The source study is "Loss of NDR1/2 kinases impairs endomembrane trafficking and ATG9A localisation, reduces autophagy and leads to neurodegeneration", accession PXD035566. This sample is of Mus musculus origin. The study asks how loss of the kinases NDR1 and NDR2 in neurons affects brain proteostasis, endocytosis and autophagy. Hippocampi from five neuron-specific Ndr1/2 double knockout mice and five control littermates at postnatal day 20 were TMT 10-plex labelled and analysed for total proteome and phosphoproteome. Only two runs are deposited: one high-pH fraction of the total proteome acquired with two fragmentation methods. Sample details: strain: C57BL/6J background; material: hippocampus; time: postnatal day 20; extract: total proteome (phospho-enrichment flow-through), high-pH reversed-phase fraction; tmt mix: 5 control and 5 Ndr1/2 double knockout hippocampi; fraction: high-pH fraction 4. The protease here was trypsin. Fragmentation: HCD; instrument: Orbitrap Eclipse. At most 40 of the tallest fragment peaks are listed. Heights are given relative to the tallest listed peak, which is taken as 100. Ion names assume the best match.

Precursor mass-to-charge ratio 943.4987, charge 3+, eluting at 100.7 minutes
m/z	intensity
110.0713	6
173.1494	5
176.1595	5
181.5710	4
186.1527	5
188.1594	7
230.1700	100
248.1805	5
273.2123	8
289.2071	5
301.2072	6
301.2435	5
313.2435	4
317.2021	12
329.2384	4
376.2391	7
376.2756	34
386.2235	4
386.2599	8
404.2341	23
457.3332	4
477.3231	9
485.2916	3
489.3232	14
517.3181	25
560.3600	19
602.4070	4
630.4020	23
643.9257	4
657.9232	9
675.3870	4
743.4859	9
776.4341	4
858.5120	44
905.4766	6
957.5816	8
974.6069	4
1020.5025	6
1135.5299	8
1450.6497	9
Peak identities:
- y1 +K[TMT6plex], 376.2756
- y2 +T, 477.3231
- b1 +[TMT6plex]-S, 317.2021
- b2 +S, 404.2341
- b3 +I, 517.3181
- b4 +L, 630.4020
- b5 +L, 743.4859
- b6 +D, 858.5120
- b7 +V, 957.5816
- b8^2+ +K[TMT6plex], 657.9232
- y3-64, 560.3600
- y4-64, 675.3870
- y5-64, 776.4341
- y6-64, 905.4766
- y7-64, 1020.5025
- y8-64, 1135.5299
- y10-64, 1450.6497
- b2-18, 386.2235
- a1, 289.2071
- a2, 376.2391
- a3, 489.3232
- a4, 602.4070
- int. VK[TMT6plex], 457.3332
- cleaved tag, 230.1700
Possible identities:
* [TMT6plex]-SSILLDVK[TMT6plex]PW[Dioxidation]DDETDM[Oxidation]TK[TMT6plex] (confidence 0.75)
* another sequence or form (confidence 0.25)
Measured neutral mass: 2827.474 Da